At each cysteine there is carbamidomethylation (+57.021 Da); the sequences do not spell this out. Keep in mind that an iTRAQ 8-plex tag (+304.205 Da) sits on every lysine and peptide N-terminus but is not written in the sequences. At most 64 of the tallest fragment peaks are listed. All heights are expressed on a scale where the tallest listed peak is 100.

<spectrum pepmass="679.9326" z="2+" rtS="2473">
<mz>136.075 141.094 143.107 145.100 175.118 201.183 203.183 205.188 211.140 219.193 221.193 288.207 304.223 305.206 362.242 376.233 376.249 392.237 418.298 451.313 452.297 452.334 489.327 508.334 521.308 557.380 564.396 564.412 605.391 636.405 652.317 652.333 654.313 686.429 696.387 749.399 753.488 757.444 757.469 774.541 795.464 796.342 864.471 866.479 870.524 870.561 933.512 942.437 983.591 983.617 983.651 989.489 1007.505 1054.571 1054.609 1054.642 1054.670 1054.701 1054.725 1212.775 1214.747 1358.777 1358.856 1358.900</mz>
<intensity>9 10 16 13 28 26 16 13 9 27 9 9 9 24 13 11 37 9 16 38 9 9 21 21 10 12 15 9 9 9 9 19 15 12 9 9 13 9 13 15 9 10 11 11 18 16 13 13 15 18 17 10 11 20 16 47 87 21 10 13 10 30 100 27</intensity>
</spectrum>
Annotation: 175.118: y1 +R; 288.207: y2 +L; 557.380: y5 +GVI; 686.429: y6 +E; 757.444: y7 +A; 870.524: y8 +L; 983.617: y9 +L; 376.249: b1 +A; 489.327: b2 +L; 1358.856: precursor
First choice: ALLAEGVILR
Posterior probability: 0.90
Also possible: n/a
Modifications: only the fixed ones
Protein match: Small ribosomal subunit protein mS23 (MRPS23, A0ABI7ZQP7)
Location: 180-189
Taxon: Felis catus
Precursor neutral mass: 1357.851 Da
Residues the ladder does not order: G6-I8

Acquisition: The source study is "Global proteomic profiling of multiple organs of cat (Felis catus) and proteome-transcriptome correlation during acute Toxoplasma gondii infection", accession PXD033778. organism=Felis catus. Conditions of this sample: time: 7 days post-infection. The sample was digested using trypsin. Recorded on TripleTOF 5600.